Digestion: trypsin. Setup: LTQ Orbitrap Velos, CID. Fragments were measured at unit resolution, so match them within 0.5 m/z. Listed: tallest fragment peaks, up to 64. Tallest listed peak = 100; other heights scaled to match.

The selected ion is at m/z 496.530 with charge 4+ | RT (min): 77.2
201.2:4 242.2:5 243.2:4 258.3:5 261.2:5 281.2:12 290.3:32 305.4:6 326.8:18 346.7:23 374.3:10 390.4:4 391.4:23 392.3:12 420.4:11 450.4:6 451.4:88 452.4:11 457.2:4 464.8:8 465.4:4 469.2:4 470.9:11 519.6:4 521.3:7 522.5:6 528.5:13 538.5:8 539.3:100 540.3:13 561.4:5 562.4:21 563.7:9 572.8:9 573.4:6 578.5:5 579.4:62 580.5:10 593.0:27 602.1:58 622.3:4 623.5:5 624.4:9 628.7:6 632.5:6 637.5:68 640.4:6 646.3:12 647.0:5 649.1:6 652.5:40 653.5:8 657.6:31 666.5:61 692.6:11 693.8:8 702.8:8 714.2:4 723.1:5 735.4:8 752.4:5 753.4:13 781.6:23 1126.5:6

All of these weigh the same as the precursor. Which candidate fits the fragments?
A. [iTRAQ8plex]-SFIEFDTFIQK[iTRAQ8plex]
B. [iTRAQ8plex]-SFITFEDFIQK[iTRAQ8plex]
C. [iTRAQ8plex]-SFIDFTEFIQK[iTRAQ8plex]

A
Count the b and y ions that match: 15 for A, 12 for B and 11 for C.

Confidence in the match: 99%
Matched peaks:
290.3 y2 2+
326.8 b3 2+
346.7 y3 2+
391.4 b4 2+
420.4 y4 2+
451.4 y1
452.4 y1 isotope
464.8 b5 2+
470.9 y5 2+
521.3 b2-H2O
528.5 y6 2+
539.3 b2
540.3 b2 isotope
561.4 y2-H2O
562.4 y2-NH3
572.8 b7 2+
579.4 y2
580.5 y2 isotope
593.0 y7-H2O 2+
602.1 y7 2+
624.4 a3
637.5 b8-H2O 2+
646.3 b8 2+
652.5 b3
653.5 b3 isotope
657.6 y8-H2O 2+
666.5 y8 2+
692.6 y3
702.8 b9 2+
723.1 y9 2+
781.6 b4